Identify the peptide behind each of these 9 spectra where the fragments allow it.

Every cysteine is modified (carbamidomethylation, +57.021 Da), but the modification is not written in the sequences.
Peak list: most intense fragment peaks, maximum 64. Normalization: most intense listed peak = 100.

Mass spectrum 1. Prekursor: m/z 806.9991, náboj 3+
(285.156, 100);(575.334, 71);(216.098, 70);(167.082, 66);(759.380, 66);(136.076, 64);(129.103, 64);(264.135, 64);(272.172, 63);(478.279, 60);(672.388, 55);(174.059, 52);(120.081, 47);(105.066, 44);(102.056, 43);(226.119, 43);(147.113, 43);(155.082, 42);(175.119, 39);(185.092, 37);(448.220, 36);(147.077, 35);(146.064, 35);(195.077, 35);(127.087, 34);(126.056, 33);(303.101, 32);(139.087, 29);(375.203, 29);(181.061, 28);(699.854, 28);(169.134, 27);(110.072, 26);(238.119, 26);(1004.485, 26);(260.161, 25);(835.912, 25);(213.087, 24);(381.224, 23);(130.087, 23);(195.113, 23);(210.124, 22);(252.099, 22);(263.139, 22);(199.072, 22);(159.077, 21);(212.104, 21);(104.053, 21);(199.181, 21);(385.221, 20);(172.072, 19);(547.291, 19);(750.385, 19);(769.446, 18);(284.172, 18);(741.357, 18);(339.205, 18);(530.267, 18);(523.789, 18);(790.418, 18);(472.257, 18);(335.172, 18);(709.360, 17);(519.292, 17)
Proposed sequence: SQSSY(ph)GGGTPGSEPAS(ph)PHFRPR [very low]; alternatively SQSS(ph)YGGGTPGSEPAS(ph)PHFRPR [very low]; alternatively SQS(ph)SYGGGTPGSEPAS(ph)PHFRPR [very low]; alternatively SQSS(ph)YGGGT(ph)PGSEPASPHFRPR [very low]
Annotation (first sequence): 102.056 = imm. E; 110.072 = imm. H; 120.081 = imm. F; 136.076 = imm. Y; 172.072 = int(GGG); 175.119 = y1; 199.072 = b2-NH3; 216.098 = b2; 272.172 = y2; 523.789 = y9-H3PO4++; 575.334 = y4; 759.380 = y14-H3PO4++

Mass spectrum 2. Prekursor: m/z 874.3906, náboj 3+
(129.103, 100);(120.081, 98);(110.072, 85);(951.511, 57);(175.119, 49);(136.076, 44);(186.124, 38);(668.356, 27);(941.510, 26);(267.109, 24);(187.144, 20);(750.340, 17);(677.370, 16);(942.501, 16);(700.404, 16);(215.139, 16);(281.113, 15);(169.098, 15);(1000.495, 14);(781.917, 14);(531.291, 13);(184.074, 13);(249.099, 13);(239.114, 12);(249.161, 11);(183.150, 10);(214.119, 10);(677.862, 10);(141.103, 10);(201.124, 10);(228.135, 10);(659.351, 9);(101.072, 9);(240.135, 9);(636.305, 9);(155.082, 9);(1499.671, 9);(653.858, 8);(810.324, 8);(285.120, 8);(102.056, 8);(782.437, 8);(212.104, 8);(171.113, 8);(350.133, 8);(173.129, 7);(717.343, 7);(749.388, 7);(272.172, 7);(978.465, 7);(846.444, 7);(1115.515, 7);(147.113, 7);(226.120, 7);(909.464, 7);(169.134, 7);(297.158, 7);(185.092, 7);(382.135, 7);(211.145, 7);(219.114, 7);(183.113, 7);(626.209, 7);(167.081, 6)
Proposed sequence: LNS(ph)EVELGSLPSEAHNDIMQMAR [low]; alternatively LNSEVELGS(ph)LPSEAHNDIMQMAR [low]
From protein: Palmitoyltransferase akr1 (ptr-1, Q7S3M5)
Annotation (first sequence): 101.072 = imm. Q; 102.056 = imm. E; 110.072 = imm. H; 175.119 = y1; 228.135 = b2; 297.158 = b3-H3PO4; 636.305 = y5; 749.388 = y6; 750.340 = y13++; 978.465 = y8; 1115.515 = y9; 1499.671 = y13

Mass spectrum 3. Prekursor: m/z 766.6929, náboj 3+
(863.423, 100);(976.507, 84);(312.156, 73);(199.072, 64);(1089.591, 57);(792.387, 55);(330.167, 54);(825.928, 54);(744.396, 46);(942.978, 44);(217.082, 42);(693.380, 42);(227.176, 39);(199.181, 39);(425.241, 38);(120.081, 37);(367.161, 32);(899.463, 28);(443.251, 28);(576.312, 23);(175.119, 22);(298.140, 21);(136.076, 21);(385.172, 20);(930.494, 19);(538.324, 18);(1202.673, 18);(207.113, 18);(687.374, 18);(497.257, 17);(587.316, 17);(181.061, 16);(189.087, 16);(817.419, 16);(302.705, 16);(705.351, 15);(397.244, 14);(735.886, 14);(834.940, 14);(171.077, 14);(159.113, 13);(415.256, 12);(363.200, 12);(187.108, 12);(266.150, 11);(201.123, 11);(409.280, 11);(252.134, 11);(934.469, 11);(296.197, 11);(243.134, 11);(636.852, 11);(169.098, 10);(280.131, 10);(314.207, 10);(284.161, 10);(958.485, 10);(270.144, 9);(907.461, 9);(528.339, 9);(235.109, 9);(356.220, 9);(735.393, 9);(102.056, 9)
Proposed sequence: ESVSFYNTVSRPAS(ph)PVGGHRA [high]
Modified residues: phosphorylation on S14; From protein: Glutamate 5-kinase (pro-4, Q7RYM2); Order taken from the database: E1-S2, V3-S14, P15-V16, G17-A21
Annotation: 102.056 = a1; 120.081 = imm. F; 136.076 = imm. Y; 189.087 = a2; 199.072 = b2-H2O; 217.082 = b2; 298.140 = b3-H2O; 385.172 = b4-H2O; 497.257 = y5; 587.316 = y12-H3PO4++; 636.852 = y13-H3PO4++; 687.374 = y14-H3PO4++; 693.380 = y7; 744.396 = y15-H3PO4++; 825.928 = y16-H3PO4++; 899.463 = y17-H3PO4++; 930.494 = y10-H3PO4; 942.978 = y18-H3PO4++

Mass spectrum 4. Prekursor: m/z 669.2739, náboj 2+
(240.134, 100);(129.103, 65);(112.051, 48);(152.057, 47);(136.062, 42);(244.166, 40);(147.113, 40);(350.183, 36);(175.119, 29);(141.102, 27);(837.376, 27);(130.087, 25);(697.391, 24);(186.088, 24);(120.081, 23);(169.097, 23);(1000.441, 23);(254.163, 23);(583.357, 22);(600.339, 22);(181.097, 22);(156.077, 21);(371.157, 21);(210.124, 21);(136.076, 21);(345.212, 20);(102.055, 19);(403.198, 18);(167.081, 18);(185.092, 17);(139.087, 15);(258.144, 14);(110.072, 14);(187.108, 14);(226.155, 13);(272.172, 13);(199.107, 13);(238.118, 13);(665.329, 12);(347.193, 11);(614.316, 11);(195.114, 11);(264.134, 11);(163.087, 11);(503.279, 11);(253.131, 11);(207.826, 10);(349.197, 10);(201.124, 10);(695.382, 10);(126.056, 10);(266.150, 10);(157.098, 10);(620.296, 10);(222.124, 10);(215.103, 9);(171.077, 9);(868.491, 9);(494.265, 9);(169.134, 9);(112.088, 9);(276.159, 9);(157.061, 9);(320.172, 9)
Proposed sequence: (ac)-S(ph)KYGDGNFAEK [high]
Modified residues: acetylation on the N-terminus and phosphorylation on S1; From protein: Proline-specific permease (NCU00721, Q7SES5); Order taken from the database: S1-K2, G4-D5, G6-N7
Annotation: 102.055 = imm. E; 120.081 = imm. F; 129.103 = y1-H2O; 130.087 = y1-NH3; 136.076 = imm. Y; 147.113 = y1; 240.134 = b2-H3PO4; 258.144 = y2-H2O; 276.159 = y2; 347.193 = y3; 403.198 = b3-H3PO4; 494.265 = y4; 620.296 = precursor-H3PO4++; 665.329 = y6; 837.376 = y8; 1000.441 = y9

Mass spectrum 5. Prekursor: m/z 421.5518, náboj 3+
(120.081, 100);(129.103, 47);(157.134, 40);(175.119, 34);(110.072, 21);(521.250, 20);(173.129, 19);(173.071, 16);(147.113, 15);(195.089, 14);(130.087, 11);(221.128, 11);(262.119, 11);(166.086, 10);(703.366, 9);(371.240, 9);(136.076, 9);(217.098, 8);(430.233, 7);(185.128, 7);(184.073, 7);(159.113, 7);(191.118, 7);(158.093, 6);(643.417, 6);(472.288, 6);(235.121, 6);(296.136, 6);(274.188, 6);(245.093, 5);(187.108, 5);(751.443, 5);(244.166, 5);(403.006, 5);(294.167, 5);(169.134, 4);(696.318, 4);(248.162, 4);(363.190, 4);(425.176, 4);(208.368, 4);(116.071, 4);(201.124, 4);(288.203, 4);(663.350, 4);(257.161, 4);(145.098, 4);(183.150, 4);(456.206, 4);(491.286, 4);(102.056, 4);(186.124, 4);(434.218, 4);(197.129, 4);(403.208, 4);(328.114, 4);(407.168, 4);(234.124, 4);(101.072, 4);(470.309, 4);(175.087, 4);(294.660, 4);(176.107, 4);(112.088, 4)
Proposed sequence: AIFNNPDDKTK [high]
Modified residues: none; From protein: NADH-cytochrome b5 reductase 2 (mcr-1, Q7SFY2); Order taken from the database: A1-I2, F3-N5, P6-D7, D8-K9
Annotation: 116.071 = y2-NH3++; 120.081 = imm. F; 129.103 = y1-H2O; 130.087 = y1-NH3; 147.113 = y1; 157.134 = a2; 185.128 = b2; 248.162 = y2; 328.114 = int(PDD); 491.286 = y4; 703.366 = y6

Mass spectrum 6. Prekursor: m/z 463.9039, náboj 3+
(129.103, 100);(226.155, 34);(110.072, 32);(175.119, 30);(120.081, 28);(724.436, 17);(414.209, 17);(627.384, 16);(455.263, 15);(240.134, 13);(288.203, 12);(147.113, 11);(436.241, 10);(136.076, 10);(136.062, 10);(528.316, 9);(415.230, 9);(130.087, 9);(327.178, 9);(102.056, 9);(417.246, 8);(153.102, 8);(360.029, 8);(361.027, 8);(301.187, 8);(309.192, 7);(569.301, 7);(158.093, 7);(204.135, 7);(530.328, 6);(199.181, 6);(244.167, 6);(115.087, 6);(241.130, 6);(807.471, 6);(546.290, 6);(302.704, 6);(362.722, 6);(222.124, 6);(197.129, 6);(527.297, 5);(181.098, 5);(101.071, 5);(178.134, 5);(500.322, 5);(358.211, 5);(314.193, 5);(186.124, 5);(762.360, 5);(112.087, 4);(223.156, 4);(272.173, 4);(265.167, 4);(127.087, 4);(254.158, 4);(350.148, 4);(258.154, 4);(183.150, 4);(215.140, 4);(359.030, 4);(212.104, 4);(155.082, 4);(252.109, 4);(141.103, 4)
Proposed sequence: RAGELTSEELER [fairly high]
Modified residues: none; From protein: 40S ribosomal protein S18 (NCU00475, Q7RXX0); Order taken from the database: R1-E4, S7-E8, L10-E11
Annotation: 102.056 = imm. E; 112.087 = imm. R-NH3; 158.093 = y1-NH3; 175.119 = y1; 414.209 = b4; 417.246 = y3; 527.297 = b5; 546.290 = y4; 762.360 = y6

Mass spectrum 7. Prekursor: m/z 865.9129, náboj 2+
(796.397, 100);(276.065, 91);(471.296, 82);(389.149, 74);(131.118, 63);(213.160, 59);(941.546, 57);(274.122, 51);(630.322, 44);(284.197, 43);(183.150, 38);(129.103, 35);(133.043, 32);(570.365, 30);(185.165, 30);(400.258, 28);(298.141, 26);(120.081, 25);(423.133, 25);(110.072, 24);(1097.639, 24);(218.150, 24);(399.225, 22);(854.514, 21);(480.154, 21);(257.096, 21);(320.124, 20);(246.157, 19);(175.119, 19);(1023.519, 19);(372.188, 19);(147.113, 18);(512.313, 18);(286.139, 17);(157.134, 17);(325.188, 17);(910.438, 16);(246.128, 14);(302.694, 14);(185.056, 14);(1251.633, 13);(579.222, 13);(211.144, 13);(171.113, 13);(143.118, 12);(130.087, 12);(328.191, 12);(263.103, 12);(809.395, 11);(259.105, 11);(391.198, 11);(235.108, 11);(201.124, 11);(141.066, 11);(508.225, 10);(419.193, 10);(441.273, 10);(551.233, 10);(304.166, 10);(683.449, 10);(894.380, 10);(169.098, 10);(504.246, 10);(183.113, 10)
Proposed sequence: ICDFGVSGNLVAS(ph)IAK [high]
Modified residues: phosphorylation on S13; From protein: mitogen-activated protein kinase kinase (os-5, V5IQK3); Order taken from the database: I1-C2, F4-I14
Annotation: 120.081 = imm. F; 129.103 = y1-H2O; 130.087 = y1-NH3; 133.043 = imm. C(cam); 147.113 = y1; 201.124 = y2-NH3; 218.150 = y2; 246.128 = a2; 259.105 = int(SGN); 274.122 = b2; 284.197 = int(LVA); 304.166 = int(FGV); 320.124 = int(DFG); 372.188 = int(SGNL); 389.149 = b3; 391.198 = int(FGVS); 400.258 = y4-H3PO4; 419.193 = int(DFGV); 423.133 = int(CDF); 471.296 = y5-H3PO4; 480.154 = int(CDFG); 570.365 = y6-H3PO4; 683.449 = y7-H3PO4; 854.514 = y9-H3PO4; 941.546 = y10-H3PO4; 1097.639 = y12-H3PO4

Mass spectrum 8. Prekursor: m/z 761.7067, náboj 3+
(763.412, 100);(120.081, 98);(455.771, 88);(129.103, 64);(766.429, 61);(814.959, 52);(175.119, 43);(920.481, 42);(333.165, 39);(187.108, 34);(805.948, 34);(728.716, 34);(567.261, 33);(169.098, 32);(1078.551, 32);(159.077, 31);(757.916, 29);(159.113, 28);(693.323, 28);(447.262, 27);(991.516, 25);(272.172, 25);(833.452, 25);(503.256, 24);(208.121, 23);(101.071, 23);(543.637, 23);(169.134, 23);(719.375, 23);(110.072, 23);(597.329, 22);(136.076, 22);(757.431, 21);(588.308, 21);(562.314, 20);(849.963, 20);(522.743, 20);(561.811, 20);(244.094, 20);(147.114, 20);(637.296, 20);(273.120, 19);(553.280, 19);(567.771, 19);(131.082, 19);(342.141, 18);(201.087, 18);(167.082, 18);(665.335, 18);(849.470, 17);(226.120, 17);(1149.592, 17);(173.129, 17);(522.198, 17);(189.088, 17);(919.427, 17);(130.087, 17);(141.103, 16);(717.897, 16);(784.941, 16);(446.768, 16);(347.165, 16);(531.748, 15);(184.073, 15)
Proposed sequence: TGNNTS(ph)PPGAIAPDQRPTRPR [fairly high]
Modified residues: phosphorylation on S6; From protein: Frequency clock protein (frq, P19970); Order taken from the database: T1-G2, N4-S6, G9-I11, P13-D14, Q15-R19
Annotation: 101.071 = imm. Q; 131.082 = a2; 159.077 = b2; 175.119 = y1; 226.120 = int(PGA); 272.172 = y2; 273.120 = b3; 446.768 = y7-H2O++; 447.262 = y7-NH3++; 455.771 = y7++; 561.811 = y9++; 562.314 = y9++ iso1; 597.329 = y10++; 717.897 = y13++; 757.916 = y14-NH3++; 766.429 = y14++; 805.948 = y15-H2O++; 814.959 = y15++; 849.470 = y16-H3PO4++

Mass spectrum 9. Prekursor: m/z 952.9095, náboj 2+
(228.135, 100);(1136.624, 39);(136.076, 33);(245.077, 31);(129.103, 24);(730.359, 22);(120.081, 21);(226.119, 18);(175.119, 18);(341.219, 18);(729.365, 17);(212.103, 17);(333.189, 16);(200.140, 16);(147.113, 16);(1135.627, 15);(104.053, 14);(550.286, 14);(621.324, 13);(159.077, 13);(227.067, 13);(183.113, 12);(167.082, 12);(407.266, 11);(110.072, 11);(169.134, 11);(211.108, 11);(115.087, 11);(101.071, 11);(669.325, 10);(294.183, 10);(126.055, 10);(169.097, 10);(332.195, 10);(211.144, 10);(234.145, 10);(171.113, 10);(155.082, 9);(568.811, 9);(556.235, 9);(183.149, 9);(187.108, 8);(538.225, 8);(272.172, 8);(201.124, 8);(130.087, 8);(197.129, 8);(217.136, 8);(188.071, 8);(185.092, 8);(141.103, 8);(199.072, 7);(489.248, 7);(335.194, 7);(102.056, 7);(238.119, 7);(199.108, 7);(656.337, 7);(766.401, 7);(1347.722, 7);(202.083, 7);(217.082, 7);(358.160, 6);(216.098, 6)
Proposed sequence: LNIMGDS(ph)MDNLANTTSK [fairly high]
Modified residues: phosphorylation on S7; From protein: SNARE-dependent exocytosis protein (NCU09432, V5IKR4); Order taken from the database: L1-N2, M4-L11, N13-T14
Annotation: 104.053 = imm. M; 129.103 = y1-H2O; 130.087 = y1-NH3; 147.113 = y1; 200.140 = a2; 211.108 = b2-NH3; 228.135 = b2; 234.145 = y2; 335.194 = y3; 341.219 = b3; 550.286 = y5; 621.324 = y6

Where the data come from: The sample was taken from Neurospora crassa. Mycelia lysed, reduced, alkylated, trypsin digested, C18 desalted; 200 µg peptides enriched for phosphopeptides by Fe3+-NTA IMAC; label-free LC-MS/MS on Q Exactive (HF) for global and phospho-proteome. Protein digestion was performed with trypsin.